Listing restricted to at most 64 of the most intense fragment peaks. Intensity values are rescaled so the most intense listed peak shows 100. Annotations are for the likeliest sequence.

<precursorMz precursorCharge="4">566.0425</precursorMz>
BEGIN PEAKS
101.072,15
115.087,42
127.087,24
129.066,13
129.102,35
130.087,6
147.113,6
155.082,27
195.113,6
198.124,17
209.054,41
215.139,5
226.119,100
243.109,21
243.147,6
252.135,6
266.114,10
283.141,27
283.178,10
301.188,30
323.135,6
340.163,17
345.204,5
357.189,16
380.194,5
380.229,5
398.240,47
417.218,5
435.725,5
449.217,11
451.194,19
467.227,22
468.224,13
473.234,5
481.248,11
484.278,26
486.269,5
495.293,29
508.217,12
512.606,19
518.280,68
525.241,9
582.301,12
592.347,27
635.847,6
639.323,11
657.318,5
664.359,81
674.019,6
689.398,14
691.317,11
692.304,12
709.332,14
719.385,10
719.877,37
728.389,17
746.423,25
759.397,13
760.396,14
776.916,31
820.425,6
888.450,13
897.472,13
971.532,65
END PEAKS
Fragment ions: 147.113 is y1; 301.188 is y3; 398.240 is y4; 495.293 is y5; 592.347 is y6; 689.398 is y7; 345.204 is y7^2; 746.423 is y8; 971.532 is y10; 486.269 is y10^2; 635.847 is y13^2; 664.359 is y14^2; 728.389 is y15^2; 776.916 is y16^2; 518.280 is y16^3; 820.425 is y17^2; 897.472 is y19^2; 129.066 is b2; 243.109 is b3; 340.163 is b4; 468.224 is b5; 525.241 is b6; 709.332 is b8; 129.102 is y1-18; 130.087 is y1-17; 283.178 is y3-18; 380.229 is y4-18; 719.877 is y15-17^2; 323.135 is b4-17; 451.194 is b5-17; 508.217 is b6-17; 691.317 is b8-18; 692.304 is b8-17; 101.072 is a2; 127.087 is int GP-28; 155.082 is int GP; 195.113 is int PP; 198.124 is int PQ-28; 226.119 is int PQ; 243.147 is int NK; 252.135 is int GPP; 283.141 is int PQG; 357.189 is int GGNK; 380.194 is int PQGP; 467.227 is int PQGPS; 582.301 is int PQGGNK
Plausible peptides:
- AGNPQGPSPQGGNKPQGPPPPPGK | high
Mods: none; Chemical formula: C98H153N31O31; Precursor error: +2.7 ppm; Cleavages seen: 18 of 23; From protein: Basic salivary proline-rich protein 1 (PRB1, P04280); Taxon: Homo sapiens

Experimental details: Sample organism: Homo sapiens. Conditions of this sample: material: stimulated saliva; extract: LysC and trypsin digest; method: nano-LC C18 reversed phase, Q Exactive HF, top12 DDA HCD. Precursors were fragmented using HCD.